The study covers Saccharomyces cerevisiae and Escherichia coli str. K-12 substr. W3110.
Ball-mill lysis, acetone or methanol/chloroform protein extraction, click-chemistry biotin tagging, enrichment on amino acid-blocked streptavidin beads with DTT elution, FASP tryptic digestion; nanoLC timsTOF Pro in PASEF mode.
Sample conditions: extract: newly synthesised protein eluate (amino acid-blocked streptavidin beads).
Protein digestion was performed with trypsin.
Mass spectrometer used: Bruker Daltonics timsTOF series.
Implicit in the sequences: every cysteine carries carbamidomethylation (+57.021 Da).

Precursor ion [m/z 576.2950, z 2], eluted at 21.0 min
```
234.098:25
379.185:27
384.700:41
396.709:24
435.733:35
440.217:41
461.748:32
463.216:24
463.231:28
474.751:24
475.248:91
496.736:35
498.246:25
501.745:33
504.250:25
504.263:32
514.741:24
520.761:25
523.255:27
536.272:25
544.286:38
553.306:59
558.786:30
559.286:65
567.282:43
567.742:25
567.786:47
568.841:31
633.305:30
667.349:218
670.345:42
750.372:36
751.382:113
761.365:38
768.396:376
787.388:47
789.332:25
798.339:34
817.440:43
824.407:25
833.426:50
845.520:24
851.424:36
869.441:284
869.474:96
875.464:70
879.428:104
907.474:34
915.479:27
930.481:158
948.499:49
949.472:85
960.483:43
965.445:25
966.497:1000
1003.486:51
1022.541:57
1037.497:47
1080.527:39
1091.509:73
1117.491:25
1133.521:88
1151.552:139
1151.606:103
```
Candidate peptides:
1) ANPTTNSYKR (confident)
Mods: none; Formula: C48H78N16O17; Calculated monoisotopic mass: 1150.5731 Da; Bonds covered: 6 of 9; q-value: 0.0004; Organism: Escherichia coli; Measured neutral mass: 1150.575 Da; Cleavage: one end was not made by the enzyme; Residues whose order the peaks leave open: S7-R10
What each peak is: {"y4": 553.306, "y5": 667.349, "y6": 768.396, "y6²⁺": 384.700, "y7": 869.441, "y8": 966.497, "y9": 1080.527, "y4-NH3": 536.272, "y6-NH3": 751.382, "y7-H2O": 851.424, "y8-H2O": 948.499, "y8-NH3": 949.472, "y8-H2O²⁺": 474.751, "precursor-H2O²⁺": 567.282, "precursor-NH3²⁺": 567.786}